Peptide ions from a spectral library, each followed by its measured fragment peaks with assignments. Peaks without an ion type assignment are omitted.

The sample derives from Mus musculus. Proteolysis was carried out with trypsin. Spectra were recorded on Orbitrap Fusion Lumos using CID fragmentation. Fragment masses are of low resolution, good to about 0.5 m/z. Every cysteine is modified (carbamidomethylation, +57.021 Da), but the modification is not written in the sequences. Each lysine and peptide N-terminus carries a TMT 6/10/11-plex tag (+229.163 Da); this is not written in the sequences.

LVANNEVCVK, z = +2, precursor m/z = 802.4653
[343.23,503] b1
[376.31,507] y1
[442.27,561] b2
[513.45,345] b3
[627.42,215] b4
[635.46,721] y3
[717.48,228] y4-NH3
[734.42,614] y4
[741.46,352] b5
[870.48,601] b6
[969.57,527] b7
[977.53,305] y6
[1091.65,525] y7
[1129.65,332] b8
[1162.66,999] y8
[1228.70,310] b9
[1261.72,611] y9
ID confidence: 99%

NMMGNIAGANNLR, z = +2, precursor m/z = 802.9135
[344.20,402] b1
[447.27,257] a2
[475.26,532] b2
[606.34,552] b3
[644.35,409] y6
[663.36,312] b4
[697.43,349] y7-H2O
[715.41,772] y7
[777.42,966] b5
[778.52,244] b5 iso1
[828.50,392] y8
[890.47,966] b6
[961.53,850] b7
[999.58,999] y10
[1000.63,257] y10 iso1
[1018.52,231] b8
[1089.54,430] b9
[1130.63,932] y11
[1131.65,233] y11 iso1
[1261.64,787] y12
[1317.61,236] b11
[1430.74,234] b12
ID confidence: 99%

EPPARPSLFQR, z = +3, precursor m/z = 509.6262
[175.13,61] y1
[331.30,95] a1
[359.22,338] b1
[374.35,71] y6++
[390.72,306] b5++
[450.28,39] y3
[456.27,94] b2
[503.70,167] precursor-H2O+++
[539.37,125] b8++
[563.46,43] y4
[585.02,999] y10++
[612.99,291] b9++
[624.41,80] b4
[625.43,29] b4 iso1
[650.47,47] y5
[677.09,369] b10++
[747.41,341] y6
[748.42,84] y6 iso1
ID confidence: 99%